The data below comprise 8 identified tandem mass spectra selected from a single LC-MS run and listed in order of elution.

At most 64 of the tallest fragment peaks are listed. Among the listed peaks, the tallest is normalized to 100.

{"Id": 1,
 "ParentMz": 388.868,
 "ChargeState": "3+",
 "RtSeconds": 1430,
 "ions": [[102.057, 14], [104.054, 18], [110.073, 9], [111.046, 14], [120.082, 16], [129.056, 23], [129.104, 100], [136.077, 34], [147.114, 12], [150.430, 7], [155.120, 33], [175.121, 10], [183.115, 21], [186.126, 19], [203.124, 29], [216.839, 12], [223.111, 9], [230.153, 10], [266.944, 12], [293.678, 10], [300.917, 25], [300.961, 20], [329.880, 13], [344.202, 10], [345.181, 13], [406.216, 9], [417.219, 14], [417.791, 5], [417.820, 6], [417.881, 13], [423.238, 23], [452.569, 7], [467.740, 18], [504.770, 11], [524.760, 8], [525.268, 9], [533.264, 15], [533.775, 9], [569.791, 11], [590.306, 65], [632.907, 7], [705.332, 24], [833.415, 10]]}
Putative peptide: VMTKDPSC(+57.02)VK
P(correct): 0.99
Lower-ranked matches: n/a
Explained intensity: 44% | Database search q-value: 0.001 | Observed mass: 1163.582 Da
What each peak is:
104.054,M immonium
129.104,y1-H2O
147.114,y1
203.124,a2
345.181,TKD internal
406.216,y3
417.219,y7 2+
467.740,y8 2+
524.760,y9-NH3 2+
533.264,y9 2+
590.306,y5
705.332,y6
833.415,y7

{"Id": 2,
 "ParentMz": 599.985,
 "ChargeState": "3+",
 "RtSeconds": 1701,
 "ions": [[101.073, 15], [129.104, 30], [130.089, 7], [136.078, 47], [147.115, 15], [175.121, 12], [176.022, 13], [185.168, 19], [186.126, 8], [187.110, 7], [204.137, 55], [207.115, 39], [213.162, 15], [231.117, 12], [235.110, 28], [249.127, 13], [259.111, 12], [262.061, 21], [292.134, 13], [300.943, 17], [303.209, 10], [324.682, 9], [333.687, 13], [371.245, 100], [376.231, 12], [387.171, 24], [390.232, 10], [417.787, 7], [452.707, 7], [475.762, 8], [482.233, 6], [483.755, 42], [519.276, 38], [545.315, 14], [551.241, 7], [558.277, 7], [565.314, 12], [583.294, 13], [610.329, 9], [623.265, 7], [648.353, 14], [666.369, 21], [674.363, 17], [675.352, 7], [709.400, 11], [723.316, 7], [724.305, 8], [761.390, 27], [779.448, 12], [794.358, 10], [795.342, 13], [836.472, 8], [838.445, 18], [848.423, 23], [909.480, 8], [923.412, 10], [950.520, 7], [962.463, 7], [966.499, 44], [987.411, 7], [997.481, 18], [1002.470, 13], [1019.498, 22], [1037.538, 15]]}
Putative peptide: KDHLATIGNSSENQVGK
P(correct): 0.99
Lower-ranked matches: n/a
Explained intensity: 41% | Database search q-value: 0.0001 | Observed mass: 1796.933 Da
What each peak is:
101.073,Q immonium
129.104,y1-H2O
130.089,y1-NH3
147.115,y1
186.126,y2-H2O
187.110,y2-NH3
204.137,y2
303.209,y3
324.682,b6-H2O 2+
333.687,b6 2+
390.232,b7 2+
475.762,b9 2+
519.276,b10 2+
545.315,y5
558.277,y11-NH3 2+
565.314,b5
648.353,b6-H2O
666.369,b6
674.363,y6
761.390,y7
779.448,b7
836.472,b8
848.423,y8
950.520,b9
962.463,y9
1002.470,y10-NH3
1019.498,y10
1037.538,b10
Further peaks fit a co-eluting peptide: YAGAEVKYDGK, 2+, precursor 600.81. Ions: b2 235.110, b3 292.134, y4 482.233, y5 610.329, y6 709.400, y7 838.445, y8 909.480, y9 966.499, b9 997.481

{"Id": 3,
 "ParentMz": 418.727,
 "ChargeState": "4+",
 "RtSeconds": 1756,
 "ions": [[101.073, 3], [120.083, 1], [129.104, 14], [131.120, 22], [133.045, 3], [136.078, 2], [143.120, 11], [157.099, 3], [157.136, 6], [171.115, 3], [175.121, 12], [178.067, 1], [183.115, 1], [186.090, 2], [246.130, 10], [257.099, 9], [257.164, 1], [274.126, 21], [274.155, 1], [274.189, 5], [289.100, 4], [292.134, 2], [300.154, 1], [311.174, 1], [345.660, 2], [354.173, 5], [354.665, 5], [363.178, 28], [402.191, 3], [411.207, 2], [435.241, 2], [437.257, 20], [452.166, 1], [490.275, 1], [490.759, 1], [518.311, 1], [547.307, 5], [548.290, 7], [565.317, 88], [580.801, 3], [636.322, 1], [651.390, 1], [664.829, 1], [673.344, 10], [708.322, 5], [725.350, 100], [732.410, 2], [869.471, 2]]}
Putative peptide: AVGVGQYQHDVSQKR
P(correct): 0.90
Lower-ranked matches: n/a
Explained intensity: 12% | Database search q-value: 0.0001 | Observed mass: 1670.879 Da
What each peak is:
101.073,Q immonium
136.078,Y immonium
143.120,a2
171.115,b2
175.121,y1
435.241,y7 2+
490.759,y8-NH3 2+
518.311,y4
580.801,y9 2+
636.322,y10-NH3 2+
664.829,y11-NH3 2+
673.344,y11 2+
732.410,y6
869.471,y7

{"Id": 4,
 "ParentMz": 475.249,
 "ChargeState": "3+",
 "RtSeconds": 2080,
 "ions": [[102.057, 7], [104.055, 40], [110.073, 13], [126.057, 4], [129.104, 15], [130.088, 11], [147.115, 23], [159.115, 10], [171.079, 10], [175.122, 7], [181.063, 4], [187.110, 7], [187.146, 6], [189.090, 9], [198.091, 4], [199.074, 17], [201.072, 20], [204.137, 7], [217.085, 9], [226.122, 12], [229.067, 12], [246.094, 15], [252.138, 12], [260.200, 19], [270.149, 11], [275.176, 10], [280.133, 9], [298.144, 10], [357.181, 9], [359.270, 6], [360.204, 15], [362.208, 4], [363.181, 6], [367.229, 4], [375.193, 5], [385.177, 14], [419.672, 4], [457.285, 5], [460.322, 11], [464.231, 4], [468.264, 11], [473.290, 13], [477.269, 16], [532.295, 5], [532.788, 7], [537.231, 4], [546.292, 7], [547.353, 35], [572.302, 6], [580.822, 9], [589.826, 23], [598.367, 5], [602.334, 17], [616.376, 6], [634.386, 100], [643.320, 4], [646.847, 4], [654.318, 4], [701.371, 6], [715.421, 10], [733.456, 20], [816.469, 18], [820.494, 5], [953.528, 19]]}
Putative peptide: MNPQHTIEIGQR
P(correct): 0.99
Lower-ranked matches: n/a
Explained intensity: 35% | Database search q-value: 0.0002 | Observed mass: 1422.725 Da
What each peak is:
102.057,E immonium
104.055,M immonium
110.073,H immonium
175.122,y1
229.067,b2-NH3
246.094,b2
360.204,y3
363.181,PQH internal
464.231,PQHT internal
468.264,y8-H2O 2+
473.290,y4
477.269,y8 2+
532.295,y9-H2O 2+
532.788,y9-NH3 2+
580.822,y10-H2O 2+
589.826,y10 2+
602.334,y5
646.847,y11 2+
715.421,y6
816.469,y7
953.528,y8
Further peaks fit a co-eluting peptide: ESVSSTVLK, 2+, precursor 475.27. Ions: y1 147.115, b2 217.085, y2 260.200, y3 359.270, y4 460.322, y5 547.353, y6 634.386, y7 733.456, y8 820.494

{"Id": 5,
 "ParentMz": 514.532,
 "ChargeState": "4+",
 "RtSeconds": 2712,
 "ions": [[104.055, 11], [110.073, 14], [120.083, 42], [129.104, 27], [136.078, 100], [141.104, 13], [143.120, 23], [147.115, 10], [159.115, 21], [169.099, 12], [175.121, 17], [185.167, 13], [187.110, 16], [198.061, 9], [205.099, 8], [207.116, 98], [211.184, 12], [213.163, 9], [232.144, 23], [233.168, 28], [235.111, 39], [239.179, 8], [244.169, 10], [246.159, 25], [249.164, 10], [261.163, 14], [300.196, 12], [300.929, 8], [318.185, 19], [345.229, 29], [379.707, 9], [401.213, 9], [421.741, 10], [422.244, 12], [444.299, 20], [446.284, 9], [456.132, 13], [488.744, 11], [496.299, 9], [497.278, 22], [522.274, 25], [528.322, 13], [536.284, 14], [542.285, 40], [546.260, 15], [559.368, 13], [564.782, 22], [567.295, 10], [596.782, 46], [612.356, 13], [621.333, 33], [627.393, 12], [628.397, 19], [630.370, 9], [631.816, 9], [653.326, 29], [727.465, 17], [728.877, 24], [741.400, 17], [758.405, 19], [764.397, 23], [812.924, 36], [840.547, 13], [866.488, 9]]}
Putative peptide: IFGIPASGTHAHSLVQTYR
P(correct): 0.90
Lower-ranked matches: n/a
Explained intensity: 31% | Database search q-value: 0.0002 | Observed mass: 2054.099 Da
What each peak is:
110.073,H immonium
120.083,F immonium
136.078,Y immonium
175.121,y1
233.168,a2
261.163,b2
300.196,SLV internal
318.185,b3
528.322,b5
542.285,y15 3+
567.295,y4
728.877,y13 2+
764.397,y14 2+
812.924,y15 2+
866.488,y7

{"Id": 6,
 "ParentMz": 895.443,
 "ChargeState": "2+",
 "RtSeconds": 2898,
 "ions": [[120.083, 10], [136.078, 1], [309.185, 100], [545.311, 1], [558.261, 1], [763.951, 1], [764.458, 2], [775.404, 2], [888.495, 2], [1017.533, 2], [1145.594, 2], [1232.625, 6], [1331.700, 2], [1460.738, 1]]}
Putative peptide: GNSAEVSQELTEELQR
P(correct): 0.90
Lower-ranked matches: n/a
Explained intensity: 14% | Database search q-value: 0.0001 | Observed mass: 1788.871 Da
What each peak is:
545.311,y4
558.261,b6
775.404,y6
888.495,y7
1017.533,y8
1145.594,y9
1232.625,y10
1331.700,y11
1460.738,y12

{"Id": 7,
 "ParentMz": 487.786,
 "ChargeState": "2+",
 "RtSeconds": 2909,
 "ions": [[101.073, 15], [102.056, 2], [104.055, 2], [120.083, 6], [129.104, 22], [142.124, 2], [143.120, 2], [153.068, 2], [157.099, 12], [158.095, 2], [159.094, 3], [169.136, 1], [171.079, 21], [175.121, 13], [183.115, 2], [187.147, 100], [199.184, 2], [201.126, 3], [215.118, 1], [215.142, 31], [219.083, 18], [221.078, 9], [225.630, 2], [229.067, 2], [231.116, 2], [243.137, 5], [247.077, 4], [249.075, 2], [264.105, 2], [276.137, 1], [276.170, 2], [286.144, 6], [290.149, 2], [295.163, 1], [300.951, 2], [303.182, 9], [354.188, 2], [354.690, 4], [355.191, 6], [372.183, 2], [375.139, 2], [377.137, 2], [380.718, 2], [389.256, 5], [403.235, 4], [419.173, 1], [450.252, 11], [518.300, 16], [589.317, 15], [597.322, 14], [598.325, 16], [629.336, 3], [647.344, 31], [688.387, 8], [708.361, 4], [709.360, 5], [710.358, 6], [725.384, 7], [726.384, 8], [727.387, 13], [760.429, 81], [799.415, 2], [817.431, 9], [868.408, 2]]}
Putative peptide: TIIEELTR
P(correct): 0.99
Lower-ranked matches: n/a
Explained intensity: 49% | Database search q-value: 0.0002 | Observed mass: 973.557 Da
What each peak is:
102.056,E immonium
158.095,y1-NH3
175.121,y1
187.147,a2
215.142,b2
243.137,IE internal
276.170,y2
372.183,IEE internal
380.718,y6 2+
389.256,y3
518.300,y4
629.336,y5-H2O
647.344,y5
760.429,y6
Further peaks fit a co-eluting peptide: DMQFFGAR, 2+, precursor 486.23. Ions: b2 247.077, y3 303.182, b3 375.139, y4 450.252, y5 597.322, y6 725.384

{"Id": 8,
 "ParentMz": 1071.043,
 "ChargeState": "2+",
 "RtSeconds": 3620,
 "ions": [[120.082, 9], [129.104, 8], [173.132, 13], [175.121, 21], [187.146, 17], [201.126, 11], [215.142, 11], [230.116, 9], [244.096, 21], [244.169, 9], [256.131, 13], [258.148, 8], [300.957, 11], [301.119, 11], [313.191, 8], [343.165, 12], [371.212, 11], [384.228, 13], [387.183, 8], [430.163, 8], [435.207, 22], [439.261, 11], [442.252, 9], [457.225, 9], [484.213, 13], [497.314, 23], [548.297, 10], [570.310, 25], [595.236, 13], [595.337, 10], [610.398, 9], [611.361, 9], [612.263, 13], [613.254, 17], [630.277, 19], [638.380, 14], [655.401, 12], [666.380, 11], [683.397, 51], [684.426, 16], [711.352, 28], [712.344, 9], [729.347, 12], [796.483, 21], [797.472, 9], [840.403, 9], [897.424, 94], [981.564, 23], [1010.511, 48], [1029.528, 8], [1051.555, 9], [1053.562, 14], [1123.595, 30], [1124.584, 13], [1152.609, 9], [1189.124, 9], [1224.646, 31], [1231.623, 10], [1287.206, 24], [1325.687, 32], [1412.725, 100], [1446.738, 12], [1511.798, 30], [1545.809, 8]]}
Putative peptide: SLGENEVSTTLIGEYIMER
P(correct): 0.99
Lower-ranked matches: n/a
Explained intensity: 56% | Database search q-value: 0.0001 | Observed mass: 2140.071 Da
What each peak is:
173.132,a2
175.121,y1
187.146,TL-CO internal
201.126,b2
215.142,TL internal
244.096,EN internal
258.148,b3
301.119,GEN internal
343.165,NEV internal
430.163,GENE internal
435.207,y3
484.213,b5-NH3
548.297,y4
612.263,b6-H2O
613.254,b6-NH3
630.277,b6
711.352,y5
729.347,b7
840.403,y6
897.424,y7
1010.511,y8
1123.595,y9
1224.646,y10
1325.687,y11
1412.725,y12
1511.798,y13

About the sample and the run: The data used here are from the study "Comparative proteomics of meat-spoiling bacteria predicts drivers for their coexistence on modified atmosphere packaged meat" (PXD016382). The sample: material: bacterial cells; medium: meat simulation medium; time: exponential growth phase. Protein cleavage by trypsin. The mass spectrometer used was Q Exactive HF-X, with HCD as the fragmentation method.